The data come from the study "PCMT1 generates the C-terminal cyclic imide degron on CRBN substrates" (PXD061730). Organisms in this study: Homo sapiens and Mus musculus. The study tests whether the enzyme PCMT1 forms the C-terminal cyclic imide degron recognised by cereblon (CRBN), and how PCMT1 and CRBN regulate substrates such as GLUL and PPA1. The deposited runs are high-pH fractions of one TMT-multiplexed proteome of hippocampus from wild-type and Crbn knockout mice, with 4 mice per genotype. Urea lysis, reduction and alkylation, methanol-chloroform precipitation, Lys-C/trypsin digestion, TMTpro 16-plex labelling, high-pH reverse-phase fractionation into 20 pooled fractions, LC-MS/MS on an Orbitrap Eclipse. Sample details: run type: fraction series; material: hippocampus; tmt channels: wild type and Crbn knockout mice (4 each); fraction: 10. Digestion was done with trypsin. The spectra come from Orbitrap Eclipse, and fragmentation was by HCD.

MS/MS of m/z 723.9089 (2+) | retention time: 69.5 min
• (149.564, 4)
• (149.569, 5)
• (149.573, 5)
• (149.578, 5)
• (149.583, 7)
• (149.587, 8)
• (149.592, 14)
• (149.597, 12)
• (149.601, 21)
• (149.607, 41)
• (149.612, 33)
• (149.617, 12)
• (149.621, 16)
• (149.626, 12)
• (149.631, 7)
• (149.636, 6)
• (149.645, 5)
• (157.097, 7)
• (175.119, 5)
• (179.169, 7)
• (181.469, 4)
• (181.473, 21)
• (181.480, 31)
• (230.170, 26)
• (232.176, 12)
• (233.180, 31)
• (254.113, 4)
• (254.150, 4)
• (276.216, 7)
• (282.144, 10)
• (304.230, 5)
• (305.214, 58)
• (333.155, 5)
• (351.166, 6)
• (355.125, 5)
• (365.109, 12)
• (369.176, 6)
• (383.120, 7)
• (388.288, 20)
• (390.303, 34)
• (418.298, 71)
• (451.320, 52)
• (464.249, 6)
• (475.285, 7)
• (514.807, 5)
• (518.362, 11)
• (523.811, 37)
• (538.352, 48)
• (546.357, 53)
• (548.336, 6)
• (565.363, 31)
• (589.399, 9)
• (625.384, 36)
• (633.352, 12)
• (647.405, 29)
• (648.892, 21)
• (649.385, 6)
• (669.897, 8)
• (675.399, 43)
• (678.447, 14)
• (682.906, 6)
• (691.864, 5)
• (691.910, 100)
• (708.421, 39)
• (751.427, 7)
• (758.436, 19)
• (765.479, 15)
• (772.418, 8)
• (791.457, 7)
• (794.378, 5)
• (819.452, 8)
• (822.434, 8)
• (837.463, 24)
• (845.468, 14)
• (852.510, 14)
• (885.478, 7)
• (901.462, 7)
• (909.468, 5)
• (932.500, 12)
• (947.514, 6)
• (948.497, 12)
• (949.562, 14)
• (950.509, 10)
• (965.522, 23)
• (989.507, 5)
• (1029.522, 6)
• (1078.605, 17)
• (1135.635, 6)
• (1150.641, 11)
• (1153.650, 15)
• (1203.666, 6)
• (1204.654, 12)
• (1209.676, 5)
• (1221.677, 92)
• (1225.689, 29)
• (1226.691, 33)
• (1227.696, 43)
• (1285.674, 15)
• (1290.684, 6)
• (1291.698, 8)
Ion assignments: 305.21 (whole tag), 390.30 (a1), 418.30 (b1), 451.32 (y1), 518.36 (a2), 538.35 (y2), 546.36 (b2), 625.38 (y3), 647.41 (a3), 675.40 (b3), 691.91 (parent-CH4SO++), 708.42 (y4-CH4SO), 758.44 (b4-CH4SO), 772.42 (y4), 822.43 (b4), 837.46 (y5-CH4SO), 845.47 (b5-CH4SO), 901.46 (y5), 909.47 (b5), 932.50 (b6-CH4SO), 965.52 (y6-CH4SO), 1029.52 (y6)
Interpretation: [TMTpro]-LQEM[Oxidation]SSK[TMTpro] (0.99)
Modified residues: a TMTpro tag on the N-terminus, oxidation on M4 and a TMTpro tag on K7; Elemental formula: C49[13C]14H109N11[15N]4O20S; Theoretical neutral mass: 1445.8045 Da; Precursor error: -0.9 ppm; Backbone bonds with an ion: 6 of 6; Residues whose order the peaks leave open: none